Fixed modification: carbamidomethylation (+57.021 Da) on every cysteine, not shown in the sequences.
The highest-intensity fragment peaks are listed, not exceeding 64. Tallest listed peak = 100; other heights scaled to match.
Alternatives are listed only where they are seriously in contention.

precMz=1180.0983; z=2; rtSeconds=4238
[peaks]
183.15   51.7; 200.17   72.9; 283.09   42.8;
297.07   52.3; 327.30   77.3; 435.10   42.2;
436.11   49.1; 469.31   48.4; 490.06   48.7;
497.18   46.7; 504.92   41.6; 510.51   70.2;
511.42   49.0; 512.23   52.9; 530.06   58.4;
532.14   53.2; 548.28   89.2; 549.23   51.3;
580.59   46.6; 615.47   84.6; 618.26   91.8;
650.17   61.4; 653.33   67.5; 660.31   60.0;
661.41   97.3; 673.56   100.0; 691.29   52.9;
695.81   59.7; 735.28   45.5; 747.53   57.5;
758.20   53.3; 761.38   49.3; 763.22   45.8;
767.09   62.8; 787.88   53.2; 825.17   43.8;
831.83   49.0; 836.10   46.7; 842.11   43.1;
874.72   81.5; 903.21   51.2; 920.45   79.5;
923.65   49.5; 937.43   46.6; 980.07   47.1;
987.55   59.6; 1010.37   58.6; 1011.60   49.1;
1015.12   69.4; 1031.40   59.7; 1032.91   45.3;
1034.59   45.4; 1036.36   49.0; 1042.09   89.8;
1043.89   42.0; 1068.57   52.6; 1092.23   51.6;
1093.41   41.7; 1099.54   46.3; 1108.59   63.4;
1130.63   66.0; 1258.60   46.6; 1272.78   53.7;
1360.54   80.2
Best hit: QALM[+15.9949]DNANNLEAALNVLLNSSK
Assignment confidence: 90%
Next best: none found
Calculated monoisotopic mass: 2358.1849 Da | Precursor mass error: -1.2 ppm | Share of listed intensity explained: 16% | Bond coverage: 8 of 21 | Neutral mass: 2358.182 Da | Order not fixed by the main ion series: Q1-A2, L3-N6, A7-L10, E11-A13, N15-V16, N19-K22
Annotated peaks:
- 661.41: y(6)
- 548.28: y(5)
- 874.72: y(8)
- 200.17: b(2)
- 987.55: y(9)
- 183.15: b(2)-NH3
- 836.10: y(16)^2
- 1258.60: y(12)
- 435.10: y(4)

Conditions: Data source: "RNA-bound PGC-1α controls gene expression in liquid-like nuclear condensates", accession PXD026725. Sample: Mus musculus. Protein digestion was performed with trypsin. Fragment masses are of low resolution, good to about 0.5 m/z.